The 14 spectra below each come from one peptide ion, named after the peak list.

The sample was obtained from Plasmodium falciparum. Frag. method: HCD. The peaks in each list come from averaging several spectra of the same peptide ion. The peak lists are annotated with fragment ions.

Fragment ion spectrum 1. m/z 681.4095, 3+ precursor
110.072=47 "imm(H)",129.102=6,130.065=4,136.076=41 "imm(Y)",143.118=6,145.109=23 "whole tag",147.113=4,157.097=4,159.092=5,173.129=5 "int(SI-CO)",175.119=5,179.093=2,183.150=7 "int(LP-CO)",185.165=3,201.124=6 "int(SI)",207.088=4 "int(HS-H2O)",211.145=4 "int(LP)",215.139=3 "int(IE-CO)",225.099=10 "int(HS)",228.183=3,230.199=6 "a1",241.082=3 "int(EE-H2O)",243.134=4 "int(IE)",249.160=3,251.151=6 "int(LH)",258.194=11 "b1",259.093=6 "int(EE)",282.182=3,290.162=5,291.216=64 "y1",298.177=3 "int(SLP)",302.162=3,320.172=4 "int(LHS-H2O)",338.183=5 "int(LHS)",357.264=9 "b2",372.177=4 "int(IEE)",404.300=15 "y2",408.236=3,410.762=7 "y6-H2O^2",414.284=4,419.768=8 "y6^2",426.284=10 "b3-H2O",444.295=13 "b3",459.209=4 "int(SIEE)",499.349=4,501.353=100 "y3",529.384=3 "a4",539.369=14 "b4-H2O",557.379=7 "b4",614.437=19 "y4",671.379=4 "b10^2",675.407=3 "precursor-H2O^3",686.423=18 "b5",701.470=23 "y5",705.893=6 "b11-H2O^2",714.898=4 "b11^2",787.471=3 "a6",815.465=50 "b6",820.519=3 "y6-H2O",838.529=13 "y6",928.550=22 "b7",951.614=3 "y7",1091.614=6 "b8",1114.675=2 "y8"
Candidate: (itraq4)-IVSIEEIYLHSLPIK(itraq4)
Estimated probability: 99%
Other contenders: none in contention

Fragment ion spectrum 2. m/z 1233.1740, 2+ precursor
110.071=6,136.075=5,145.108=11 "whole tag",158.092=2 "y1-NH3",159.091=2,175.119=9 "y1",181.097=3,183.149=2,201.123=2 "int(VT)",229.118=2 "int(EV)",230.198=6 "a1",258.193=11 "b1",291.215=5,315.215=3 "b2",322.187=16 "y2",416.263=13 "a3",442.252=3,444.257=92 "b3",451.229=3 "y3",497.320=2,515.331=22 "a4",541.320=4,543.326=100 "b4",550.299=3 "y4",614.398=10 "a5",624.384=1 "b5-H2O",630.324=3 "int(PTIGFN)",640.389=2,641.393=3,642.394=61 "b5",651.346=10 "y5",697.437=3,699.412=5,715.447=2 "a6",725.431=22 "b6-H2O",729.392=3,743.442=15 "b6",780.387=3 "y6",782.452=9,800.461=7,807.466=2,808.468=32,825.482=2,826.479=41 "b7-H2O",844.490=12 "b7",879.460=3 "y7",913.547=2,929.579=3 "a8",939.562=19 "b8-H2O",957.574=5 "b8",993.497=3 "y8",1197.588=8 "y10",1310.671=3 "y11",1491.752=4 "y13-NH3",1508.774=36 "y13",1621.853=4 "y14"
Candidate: (itraq4)-LGEVVTTIPTIGFNVETVEFR
Estimated probability: 99%
Other contenders: none in contention

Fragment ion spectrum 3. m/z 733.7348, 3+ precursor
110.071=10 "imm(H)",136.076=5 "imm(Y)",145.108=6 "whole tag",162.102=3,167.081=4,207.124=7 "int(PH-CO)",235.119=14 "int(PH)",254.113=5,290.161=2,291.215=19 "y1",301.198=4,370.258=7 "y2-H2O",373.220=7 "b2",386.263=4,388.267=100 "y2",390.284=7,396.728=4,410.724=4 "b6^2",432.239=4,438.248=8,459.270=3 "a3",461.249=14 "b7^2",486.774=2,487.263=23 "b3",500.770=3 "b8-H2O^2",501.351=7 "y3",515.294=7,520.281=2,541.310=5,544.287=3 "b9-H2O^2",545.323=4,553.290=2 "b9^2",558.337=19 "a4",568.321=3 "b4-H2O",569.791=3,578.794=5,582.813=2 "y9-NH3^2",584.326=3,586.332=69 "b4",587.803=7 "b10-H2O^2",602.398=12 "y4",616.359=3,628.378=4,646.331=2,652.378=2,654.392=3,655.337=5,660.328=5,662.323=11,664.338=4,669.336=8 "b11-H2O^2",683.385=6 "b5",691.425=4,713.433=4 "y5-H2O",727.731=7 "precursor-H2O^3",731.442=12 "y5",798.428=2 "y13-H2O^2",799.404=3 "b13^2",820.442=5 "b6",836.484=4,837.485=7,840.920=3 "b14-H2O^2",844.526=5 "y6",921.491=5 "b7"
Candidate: (itraq4)-LDNVPHTPSSYIETLPK(itraq4)
Estimated probability: 99%
Other contenders: none in contention

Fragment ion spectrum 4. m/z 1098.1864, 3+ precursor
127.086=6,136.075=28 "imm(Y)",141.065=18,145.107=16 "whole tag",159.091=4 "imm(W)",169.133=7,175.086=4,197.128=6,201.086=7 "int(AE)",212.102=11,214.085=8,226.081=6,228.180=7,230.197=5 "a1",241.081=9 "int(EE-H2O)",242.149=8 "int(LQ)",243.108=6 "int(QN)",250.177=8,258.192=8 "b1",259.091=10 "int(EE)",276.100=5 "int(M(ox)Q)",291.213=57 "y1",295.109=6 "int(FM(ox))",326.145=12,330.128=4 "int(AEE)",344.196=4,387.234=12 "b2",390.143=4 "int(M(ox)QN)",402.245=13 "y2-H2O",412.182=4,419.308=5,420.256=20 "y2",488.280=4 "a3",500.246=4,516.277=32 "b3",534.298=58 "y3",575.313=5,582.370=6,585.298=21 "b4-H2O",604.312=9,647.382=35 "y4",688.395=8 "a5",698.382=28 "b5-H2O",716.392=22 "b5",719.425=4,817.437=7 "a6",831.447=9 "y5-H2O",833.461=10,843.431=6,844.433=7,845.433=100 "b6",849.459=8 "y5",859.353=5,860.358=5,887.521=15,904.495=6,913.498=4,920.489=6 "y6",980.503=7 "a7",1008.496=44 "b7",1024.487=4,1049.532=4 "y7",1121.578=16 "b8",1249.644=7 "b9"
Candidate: (itraq4)-LEESLEYLQFM(ox)QNAEEEEAW(ox)INEK(itraq4)
Estimated probability: 99%
Other contenders: none in contention

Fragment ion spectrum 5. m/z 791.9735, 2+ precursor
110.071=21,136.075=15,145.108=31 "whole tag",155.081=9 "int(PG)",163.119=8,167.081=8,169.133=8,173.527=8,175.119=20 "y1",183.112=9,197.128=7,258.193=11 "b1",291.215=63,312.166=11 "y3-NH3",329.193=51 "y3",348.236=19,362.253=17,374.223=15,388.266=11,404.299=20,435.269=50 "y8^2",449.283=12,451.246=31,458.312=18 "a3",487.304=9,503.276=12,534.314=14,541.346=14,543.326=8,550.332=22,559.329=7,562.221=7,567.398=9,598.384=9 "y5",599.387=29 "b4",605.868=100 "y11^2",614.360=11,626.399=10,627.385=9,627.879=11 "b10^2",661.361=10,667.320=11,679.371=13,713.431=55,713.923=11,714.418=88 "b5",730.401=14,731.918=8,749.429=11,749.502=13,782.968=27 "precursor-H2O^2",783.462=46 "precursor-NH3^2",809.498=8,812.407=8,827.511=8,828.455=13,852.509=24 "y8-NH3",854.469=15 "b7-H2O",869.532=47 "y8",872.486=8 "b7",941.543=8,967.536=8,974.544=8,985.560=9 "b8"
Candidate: (itraq4)-IDILDSALLRPGR
Estimated probability: 99%
Other contenders: none in contention

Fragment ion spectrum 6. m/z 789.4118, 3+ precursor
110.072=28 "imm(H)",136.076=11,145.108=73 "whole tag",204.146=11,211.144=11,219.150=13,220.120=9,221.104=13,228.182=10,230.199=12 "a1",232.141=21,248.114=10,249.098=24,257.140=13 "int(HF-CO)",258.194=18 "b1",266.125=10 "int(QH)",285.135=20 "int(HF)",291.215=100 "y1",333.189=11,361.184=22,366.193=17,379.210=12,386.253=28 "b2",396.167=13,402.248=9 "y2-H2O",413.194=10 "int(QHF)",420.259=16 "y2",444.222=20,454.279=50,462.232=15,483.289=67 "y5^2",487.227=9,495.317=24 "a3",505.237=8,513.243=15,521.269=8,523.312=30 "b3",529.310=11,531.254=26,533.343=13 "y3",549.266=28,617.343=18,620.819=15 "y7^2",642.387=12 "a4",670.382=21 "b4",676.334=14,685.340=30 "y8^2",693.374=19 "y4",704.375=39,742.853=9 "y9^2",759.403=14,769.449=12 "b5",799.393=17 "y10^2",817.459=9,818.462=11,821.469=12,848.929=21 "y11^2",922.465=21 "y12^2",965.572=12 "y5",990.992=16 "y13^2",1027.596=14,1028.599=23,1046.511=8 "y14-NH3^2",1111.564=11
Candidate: (itraq4)-IQHFVLDEC(cam)DK(itraq4)C(cam)LEK(itraq4)
Estimated probability: 99%
Other contenders: none in contention

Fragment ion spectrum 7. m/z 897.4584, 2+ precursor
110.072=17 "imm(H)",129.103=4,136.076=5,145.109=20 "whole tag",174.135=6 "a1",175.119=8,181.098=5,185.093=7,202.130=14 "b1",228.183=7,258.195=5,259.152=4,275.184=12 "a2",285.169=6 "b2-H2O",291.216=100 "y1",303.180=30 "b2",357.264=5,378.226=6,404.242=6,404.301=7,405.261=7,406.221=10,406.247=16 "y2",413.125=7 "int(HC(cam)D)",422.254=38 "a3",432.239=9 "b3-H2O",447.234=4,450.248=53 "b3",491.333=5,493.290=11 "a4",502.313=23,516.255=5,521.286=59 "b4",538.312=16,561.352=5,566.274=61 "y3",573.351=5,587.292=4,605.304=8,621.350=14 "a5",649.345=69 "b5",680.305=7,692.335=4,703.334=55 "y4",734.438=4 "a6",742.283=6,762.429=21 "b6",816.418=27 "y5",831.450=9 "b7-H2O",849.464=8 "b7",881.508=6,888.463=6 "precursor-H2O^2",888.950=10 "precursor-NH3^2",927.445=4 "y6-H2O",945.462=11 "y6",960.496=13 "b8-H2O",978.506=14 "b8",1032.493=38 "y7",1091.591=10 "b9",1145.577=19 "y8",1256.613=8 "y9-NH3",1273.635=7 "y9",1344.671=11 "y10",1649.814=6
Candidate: (itraq4)-GTFAQLSELHC(cam)DK(itraq4)
Estimated probability: 99%
Other contenders: none in contention

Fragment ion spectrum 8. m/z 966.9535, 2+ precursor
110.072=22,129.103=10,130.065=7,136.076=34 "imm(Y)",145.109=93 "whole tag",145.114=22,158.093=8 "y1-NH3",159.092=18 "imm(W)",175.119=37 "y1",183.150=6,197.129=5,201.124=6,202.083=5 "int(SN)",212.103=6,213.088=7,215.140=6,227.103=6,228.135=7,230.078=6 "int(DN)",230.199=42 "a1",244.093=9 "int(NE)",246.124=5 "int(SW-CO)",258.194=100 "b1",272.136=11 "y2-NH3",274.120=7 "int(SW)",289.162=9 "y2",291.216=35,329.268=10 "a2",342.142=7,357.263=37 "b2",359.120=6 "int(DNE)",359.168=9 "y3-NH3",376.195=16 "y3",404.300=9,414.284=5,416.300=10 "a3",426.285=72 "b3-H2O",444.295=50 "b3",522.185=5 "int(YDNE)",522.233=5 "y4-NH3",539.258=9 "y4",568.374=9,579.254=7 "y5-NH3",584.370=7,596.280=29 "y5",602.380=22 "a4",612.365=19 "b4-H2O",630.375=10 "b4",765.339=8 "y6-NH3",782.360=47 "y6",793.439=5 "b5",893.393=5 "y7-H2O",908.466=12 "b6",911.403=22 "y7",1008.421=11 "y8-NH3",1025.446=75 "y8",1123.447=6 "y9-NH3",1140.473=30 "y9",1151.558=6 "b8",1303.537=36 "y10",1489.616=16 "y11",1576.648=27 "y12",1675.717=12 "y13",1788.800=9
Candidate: (itraq4)-LVSWYDNEWGYSNR
Estimated probability: 99%
Other contenders: none in contention

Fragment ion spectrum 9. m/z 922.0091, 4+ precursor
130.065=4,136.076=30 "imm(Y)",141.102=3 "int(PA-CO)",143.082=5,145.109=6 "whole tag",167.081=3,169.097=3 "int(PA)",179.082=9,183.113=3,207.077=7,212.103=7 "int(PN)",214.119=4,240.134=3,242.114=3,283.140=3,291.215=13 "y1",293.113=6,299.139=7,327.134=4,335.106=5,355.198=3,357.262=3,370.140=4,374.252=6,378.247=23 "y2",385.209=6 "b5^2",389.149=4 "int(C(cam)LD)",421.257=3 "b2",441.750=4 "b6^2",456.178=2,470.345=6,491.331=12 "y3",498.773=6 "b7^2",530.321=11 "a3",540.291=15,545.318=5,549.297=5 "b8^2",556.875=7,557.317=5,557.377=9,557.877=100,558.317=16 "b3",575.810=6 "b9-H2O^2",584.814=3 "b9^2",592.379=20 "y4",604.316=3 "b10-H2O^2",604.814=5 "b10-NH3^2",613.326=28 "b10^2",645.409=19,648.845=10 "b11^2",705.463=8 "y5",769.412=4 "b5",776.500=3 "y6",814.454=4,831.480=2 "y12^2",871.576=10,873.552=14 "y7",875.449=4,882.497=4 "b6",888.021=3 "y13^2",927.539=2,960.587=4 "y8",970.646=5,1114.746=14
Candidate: (itraq4)-IYHPNINTAGAIC(cam)LDILK(itraq4)DQWSPALTISK(itraq4)
Estimated probability: 99%
Other contenders: none in contention

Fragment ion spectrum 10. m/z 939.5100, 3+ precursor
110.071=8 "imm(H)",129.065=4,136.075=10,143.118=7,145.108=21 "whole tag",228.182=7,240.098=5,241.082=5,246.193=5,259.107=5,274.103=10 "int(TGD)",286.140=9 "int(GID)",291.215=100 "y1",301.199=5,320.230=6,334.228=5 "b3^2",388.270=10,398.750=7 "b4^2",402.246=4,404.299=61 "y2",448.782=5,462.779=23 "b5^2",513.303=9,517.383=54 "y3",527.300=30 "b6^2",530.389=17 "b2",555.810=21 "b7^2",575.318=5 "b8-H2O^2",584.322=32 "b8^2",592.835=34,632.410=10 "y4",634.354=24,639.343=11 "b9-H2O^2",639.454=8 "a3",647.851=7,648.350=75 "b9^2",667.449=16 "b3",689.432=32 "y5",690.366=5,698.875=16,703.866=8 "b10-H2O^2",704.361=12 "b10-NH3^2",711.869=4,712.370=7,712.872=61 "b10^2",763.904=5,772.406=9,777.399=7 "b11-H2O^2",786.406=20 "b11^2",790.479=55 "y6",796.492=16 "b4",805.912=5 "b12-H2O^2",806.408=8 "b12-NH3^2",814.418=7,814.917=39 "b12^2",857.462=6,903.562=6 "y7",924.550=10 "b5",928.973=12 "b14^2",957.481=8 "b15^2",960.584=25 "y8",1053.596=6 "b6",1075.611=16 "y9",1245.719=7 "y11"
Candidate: (itraq4)-IK(itraq4)HEQEGGQEFGIDGITGDIIK(itraq4)
Estimated probability: 99%
Other contenders: none in contention

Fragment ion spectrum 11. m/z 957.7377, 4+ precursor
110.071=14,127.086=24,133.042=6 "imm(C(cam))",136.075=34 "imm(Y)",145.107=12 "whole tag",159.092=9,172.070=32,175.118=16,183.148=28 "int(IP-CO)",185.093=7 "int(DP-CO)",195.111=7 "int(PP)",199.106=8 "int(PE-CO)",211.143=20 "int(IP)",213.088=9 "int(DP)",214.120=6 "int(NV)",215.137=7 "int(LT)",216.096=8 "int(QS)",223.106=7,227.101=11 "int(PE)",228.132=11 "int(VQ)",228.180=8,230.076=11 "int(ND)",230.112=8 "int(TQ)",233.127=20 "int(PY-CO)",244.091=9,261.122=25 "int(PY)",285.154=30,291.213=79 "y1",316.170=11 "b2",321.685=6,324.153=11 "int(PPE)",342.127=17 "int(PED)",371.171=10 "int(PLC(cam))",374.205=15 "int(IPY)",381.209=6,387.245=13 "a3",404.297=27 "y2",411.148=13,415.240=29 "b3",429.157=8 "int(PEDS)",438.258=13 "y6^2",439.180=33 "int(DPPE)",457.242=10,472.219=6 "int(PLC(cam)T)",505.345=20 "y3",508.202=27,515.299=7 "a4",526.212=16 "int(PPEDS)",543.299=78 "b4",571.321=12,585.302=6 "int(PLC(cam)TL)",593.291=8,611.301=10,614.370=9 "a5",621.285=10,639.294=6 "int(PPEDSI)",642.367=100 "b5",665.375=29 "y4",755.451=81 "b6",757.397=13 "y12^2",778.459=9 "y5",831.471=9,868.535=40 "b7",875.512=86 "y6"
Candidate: (itraq4)-GNVQVIIPYLTQSYNDSYDPPEDSIPLC(cam)TLK(itraq4)
Estimated probability: 90%
Other contenders: none in contention

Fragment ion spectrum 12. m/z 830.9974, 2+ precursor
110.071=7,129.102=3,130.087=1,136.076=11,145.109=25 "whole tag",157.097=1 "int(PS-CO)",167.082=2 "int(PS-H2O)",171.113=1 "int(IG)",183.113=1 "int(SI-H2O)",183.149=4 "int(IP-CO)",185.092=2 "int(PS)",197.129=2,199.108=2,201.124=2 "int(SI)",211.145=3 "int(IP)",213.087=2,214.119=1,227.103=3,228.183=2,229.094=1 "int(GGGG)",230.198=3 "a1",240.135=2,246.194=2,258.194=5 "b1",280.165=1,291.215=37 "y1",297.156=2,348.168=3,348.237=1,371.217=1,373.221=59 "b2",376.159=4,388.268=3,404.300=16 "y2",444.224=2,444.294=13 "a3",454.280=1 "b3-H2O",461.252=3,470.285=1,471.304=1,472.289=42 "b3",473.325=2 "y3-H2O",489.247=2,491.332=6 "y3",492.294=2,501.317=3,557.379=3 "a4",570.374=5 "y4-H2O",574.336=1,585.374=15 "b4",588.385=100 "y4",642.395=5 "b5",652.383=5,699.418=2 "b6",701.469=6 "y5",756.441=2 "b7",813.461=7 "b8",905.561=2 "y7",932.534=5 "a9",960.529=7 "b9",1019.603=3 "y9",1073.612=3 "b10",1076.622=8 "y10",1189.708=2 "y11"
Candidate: (itraq4)-IDVIGGGGFIPSIK(itraq4)
Estimated probability: 99%
Other contenders: none in contention

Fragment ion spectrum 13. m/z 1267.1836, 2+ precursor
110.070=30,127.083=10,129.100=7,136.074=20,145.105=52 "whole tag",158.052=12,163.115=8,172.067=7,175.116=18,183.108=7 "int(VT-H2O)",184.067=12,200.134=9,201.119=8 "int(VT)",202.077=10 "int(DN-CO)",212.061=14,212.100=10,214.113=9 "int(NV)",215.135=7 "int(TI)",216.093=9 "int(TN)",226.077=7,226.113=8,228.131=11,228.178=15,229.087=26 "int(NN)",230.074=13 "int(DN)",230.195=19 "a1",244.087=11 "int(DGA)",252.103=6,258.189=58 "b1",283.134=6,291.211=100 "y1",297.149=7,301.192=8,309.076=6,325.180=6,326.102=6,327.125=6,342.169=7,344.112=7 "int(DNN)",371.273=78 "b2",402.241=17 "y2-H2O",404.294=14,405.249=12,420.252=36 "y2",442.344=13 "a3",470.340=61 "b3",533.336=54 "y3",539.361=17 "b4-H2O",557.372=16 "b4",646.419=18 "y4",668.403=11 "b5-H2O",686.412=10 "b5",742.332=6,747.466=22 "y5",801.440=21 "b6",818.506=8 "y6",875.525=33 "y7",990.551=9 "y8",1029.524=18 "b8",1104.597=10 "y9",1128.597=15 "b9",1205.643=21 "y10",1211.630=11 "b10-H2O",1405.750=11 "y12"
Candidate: (itraq4)-IIVSEDNNVTVTNDGATILEK(itraq4)
Estimated probability: 99%
Other contenders: none in contention

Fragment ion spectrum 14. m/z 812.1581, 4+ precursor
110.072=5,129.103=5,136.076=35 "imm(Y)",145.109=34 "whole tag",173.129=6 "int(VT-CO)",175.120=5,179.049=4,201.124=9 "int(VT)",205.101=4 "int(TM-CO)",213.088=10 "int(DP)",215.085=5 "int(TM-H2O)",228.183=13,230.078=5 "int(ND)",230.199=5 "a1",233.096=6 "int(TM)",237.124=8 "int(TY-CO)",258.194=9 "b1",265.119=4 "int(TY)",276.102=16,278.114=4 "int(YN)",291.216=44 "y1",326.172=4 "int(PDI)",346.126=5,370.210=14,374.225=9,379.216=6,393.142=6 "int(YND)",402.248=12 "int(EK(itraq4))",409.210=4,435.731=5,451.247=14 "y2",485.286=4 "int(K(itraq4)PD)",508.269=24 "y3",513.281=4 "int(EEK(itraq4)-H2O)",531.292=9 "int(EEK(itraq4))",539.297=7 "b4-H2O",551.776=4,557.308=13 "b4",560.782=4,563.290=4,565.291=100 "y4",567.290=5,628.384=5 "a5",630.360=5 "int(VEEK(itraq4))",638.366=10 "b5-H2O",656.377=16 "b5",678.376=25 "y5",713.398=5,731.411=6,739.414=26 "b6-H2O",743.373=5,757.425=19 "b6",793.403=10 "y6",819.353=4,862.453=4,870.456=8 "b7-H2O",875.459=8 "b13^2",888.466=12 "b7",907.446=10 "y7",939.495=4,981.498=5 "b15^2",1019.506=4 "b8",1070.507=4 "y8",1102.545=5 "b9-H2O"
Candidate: (itraq4)-IDPSVTMMTVEEK(itraq4)PDITYNDIGGC(cam)K(itraq4)
Estimated probability: 99%
Other contenders: none in contention